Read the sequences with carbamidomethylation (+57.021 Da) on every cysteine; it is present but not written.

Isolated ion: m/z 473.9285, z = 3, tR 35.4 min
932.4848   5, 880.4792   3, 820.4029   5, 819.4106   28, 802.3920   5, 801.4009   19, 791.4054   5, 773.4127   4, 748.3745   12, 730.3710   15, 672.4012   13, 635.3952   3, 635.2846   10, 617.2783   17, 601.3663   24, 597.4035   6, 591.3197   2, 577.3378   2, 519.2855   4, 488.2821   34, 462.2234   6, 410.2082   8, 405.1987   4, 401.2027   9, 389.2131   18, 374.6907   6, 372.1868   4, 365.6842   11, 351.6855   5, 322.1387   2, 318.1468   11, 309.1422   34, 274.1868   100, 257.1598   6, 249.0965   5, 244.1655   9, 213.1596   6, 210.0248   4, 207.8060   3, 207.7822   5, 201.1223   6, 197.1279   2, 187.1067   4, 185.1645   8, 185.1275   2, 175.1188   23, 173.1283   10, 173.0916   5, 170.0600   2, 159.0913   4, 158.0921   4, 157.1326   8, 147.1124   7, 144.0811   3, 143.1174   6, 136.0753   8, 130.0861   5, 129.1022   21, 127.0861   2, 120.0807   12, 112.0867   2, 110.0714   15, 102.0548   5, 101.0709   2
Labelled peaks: y1 +R = 175.1188; y2 +V = 274.1868; y3 +D = 389.2131; y4 +V = 488.2821; y5 +I = 601.3663; y6 +A = 672.4012; y10++ = 577.3378; b5 = 635.2846; b5++ = 318.1468; b6 +L = 748.3745; b6++ = 374.6907; b7 +A = 819.4106; b7++ = 410.2082; b8 +I = 932.4848; y1-NH3 = 158.0921; y2-NH3 = 257.1598; y3-NH3 = 372.1868; b2-H2O = 249.0965; b3-H2O = 405.1987; b5-H2O = 617.2783; b5-H2O++ = 309.1422; b6-H2O++ = 365.6842; b7-H2O = 801.4009; b7-H2O++ = 401.2027; a1 = 102.0548; internal LA-CO = 157.1326; internal LA = 185.1275; internal IV-CO = 185.1645; internal IV = 213.1596; Imm-H = 110.0714; Imm-R-NH3 = 112.0867
Candidate: EHRPDLAIVDVR (0.99)
PTMs: none; Precursor error: +0.5 ppm; Explained intensity: 70%; Backbone bonds with an ion: 8 of 11; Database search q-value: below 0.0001; Protein: Two-component system response regulator (RAM_06385, A0A9R0NSE6); Taxon: Amycolatopsis mediterranei; Neutral mass: 1418.764 Da

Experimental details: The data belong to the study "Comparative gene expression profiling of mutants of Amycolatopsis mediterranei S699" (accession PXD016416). The specimen is from Amycolatopsis mediterranei S699. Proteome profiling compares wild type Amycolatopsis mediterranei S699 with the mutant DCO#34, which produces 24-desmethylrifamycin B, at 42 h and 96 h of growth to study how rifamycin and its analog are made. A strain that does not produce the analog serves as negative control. Conditions of this sample: material: cells. The sample was digested using trypsin. Instrument = Q Exactive.